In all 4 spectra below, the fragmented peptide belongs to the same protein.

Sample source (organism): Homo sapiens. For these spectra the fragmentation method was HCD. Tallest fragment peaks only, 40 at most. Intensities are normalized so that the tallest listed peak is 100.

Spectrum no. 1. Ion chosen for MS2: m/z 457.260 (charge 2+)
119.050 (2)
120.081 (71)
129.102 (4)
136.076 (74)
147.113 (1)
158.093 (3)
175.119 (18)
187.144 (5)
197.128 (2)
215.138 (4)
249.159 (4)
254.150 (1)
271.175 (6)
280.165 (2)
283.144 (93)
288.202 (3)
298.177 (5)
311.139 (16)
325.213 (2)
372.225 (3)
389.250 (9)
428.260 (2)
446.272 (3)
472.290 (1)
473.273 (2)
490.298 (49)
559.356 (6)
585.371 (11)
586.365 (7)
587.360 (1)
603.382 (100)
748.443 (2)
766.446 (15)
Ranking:
- FYLTTLR - 99%
What each peak is: {"120.08": "immonium F", "136.08": "immonium Y", "158.09": "y1-NH3", "175.12": "y1", "187.14": "int. LT-CO", "197.13": "int. LT-H2O", "215.14": "int. LT", "271.18": "y2-NH3", "283.14": "a2", "288.20": "y2", "311.14": "b2", "372.23": "y3-NH3", "389.25": "y3", "472.29": "y4-H2O", "473.27": "y4-NH3", "490.30": "y4", "585.37": "y5-H2O", "603.38": "y5", "766.45": "y6"}

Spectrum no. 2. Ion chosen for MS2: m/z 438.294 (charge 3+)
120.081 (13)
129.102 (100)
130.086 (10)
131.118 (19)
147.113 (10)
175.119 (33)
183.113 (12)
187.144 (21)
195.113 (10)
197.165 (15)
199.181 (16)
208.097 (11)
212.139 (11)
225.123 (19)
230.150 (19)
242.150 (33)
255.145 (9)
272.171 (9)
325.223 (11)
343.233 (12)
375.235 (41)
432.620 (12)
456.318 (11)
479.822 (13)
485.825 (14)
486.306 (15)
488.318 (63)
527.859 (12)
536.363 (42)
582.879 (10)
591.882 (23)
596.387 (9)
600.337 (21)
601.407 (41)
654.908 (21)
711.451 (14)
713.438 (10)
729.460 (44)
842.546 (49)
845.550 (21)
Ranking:
- KLTKLQILSLR - 99%
What each peak is: {"175.12": "y1", "325.22": "b3-H2O", "343.23": "b3", "375.24": "y3", "432.62": "precursor-NH3+++", "456.32": "int. LTKL", "485.83": "y8++", "488.32": "y4", "601.41": "y5", "711.45": "y6-H2O", "729.46": "y6", "842.55": "y7"}

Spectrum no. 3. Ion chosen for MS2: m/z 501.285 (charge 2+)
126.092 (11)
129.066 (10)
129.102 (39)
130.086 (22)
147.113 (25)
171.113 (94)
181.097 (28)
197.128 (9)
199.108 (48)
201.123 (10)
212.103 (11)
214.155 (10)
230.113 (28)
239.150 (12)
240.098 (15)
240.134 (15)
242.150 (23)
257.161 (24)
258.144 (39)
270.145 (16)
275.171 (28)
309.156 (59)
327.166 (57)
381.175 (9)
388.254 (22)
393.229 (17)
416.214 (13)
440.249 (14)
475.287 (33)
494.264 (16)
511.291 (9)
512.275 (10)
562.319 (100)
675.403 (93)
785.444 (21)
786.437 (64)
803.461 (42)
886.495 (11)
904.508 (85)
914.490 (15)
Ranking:
- PTQISSLQK - 99%
What each peak is: {"129.10": "y1-H2O", "130.09": "y1-NH3", "147.11": "y1", "171.11": "a2", "181.10": "b2-H2O", "199.11": "b2", "201.12": "int. IS", "212.10": "int. TQ-H2O", "214.16": "int. QI-CO", "230.11": "int. TQ", "242.15": "int. QI", "257.16": "y2-H2O", "258.14": "y2-NH3", "275.17": "y2", "309.16": "b3-H2O", "327.17": "b3", "388.25": "y3", "393.23": "y7-H2O++", "416.21": "int. QISS", "440.25": "b4", "475.29": "y4", "562.32": "y5", "675.40": "y6", "785.44": "y7-H2O", "786.44": "y7-NH3", "803.46": "y7", "886.50": "y8-H2O", "904.51": "y8"}

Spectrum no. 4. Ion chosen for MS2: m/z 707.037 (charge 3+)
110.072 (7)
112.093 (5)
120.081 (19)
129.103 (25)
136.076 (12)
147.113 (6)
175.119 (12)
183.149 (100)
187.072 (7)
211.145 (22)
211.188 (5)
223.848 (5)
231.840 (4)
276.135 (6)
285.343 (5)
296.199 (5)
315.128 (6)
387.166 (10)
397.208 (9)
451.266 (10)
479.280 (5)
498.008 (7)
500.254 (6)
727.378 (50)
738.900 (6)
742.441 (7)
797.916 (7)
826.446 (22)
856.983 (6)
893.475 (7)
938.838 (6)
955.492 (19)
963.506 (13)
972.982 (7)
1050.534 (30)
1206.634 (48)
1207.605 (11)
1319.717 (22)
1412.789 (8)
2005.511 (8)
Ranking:
- PIADQFQLGVSHVFEYIR - 99%
What each peak is: {"110.07": "immonium H", "120.08": "immonium F", "136.08": "immonium Y", "175.12": "y1", "183.15": "a2", "187.07": "int. AD", "211.15": "b2", "276.14": "int. QF", "315.13": "int. ADQ", "397.21": "b4", "451.27": "y3", "727.38": "y5", "797.92": "y13++", "826.45": "y6", "963.51": "y7", "1050.53": "y8", "1206.63": "y10", "1319.72": "y11"}

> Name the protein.
Ras suppressor protein 1 (RSU1, Q15404).

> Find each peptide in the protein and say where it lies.
PTQISSLQK (79-87), FYLTTLR (131-137), KLTKLQILSLR (155-165), PIADQFQLGVSHVFEYIR (221-238).

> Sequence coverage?
45 out of 277 residues (16%).